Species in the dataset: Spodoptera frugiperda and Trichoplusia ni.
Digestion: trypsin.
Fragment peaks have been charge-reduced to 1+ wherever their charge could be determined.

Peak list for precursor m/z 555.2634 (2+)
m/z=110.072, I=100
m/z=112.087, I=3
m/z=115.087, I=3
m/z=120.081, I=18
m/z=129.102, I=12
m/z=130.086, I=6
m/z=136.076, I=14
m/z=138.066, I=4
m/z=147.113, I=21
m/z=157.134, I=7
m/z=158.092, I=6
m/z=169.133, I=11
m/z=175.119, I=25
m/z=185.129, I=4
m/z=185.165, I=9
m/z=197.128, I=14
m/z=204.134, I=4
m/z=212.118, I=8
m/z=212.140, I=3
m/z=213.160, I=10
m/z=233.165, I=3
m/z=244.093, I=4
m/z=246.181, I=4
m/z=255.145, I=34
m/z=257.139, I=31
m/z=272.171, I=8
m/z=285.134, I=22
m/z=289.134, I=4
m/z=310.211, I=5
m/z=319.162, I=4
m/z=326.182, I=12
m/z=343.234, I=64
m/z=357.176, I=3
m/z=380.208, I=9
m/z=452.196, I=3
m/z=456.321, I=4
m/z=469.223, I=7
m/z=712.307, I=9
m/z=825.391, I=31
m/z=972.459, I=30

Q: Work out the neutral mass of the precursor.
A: A neutral mass of 1108.512 Da follows from (m/z − 1.00728) × 2.

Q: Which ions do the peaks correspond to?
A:
175.119  y(1) +R
469.223  y(3) +YM
712.307  y(5) +NE
825.391  y(6) +L
972.459  y(7) +F
285.134  b(2) +HF
158.092  y(1)-NH3
289.134  y(2)-NH3
452.196  y(3)-NH3
380.208  b(3)-H2O
257.139  a(2)
244.093  int. NE
357.176  int. LNE
110.072  imm(H)
112.087  imm(R-NH3)
120.081  imm(F)
136.076  imm(Y)

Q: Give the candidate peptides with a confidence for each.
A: HFLNEYMR
Match confidence: confident, 99%

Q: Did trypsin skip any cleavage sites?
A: None present.

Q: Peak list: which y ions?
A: y1, y3, y5, y6 and y7.